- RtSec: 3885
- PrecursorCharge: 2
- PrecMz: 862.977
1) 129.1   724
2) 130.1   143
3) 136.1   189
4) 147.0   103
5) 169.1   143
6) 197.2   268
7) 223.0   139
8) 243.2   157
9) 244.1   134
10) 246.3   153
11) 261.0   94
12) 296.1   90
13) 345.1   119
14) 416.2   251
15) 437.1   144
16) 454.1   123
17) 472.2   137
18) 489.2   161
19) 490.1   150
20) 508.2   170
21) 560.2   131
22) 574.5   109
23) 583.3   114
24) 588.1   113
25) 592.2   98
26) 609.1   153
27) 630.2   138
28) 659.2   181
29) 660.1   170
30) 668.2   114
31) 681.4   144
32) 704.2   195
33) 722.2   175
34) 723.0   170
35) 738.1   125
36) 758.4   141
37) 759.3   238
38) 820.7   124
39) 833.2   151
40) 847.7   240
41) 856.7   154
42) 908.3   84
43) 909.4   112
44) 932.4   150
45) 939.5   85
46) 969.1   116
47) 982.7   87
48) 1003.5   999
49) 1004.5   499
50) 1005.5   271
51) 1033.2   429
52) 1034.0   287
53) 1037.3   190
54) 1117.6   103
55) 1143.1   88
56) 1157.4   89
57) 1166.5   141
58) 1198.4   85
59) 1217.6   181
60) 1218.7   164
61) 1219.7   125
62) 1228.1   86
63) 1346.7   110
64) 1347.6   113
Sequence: SYKETIPIYDVAVVK, 99%
Calculated mass: 1723.9396 Da
Explained intensity: 44%
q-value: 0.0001
Measured neutral mass: 1723.939 Da
Order taken from the database: S1-Y2, P7-I8, D10-V11
Fragment matches: y1 = 147.0; y2 = 246.3; y3 = 345.1; y4 = 416.2; y6 = 630.2; y9 = 1003.5; y11 = 1217.6; y12 = 1346.7; y13++ = 738.1; b4 = 508.2; b5 = 609.1; b6 = 722.2; b8 = 932.4; y1-H2O = 129.1; b5-NH3 = 592.2; b6-H2O = 704.2; a2 = 223.0; imm Y = 136.1; y9 13C = 1004.5; y11 13C = 1218.7; y12 13C = 1347.6

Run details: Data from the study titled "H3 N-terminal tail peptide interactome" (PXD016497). Sample organism: Xenopus laevis. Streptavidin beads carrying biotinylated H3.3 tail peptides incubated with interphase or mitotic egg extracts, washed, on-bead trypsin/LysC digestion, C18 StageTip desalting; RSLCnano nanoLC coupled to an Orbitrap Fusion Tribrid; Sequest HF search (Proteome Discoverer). The proteins underwent trypsin digestion. Spectra were acquired by HCD fragmentation. Low-resolution MS/MS; allow 0.5 m/z on fragment masses.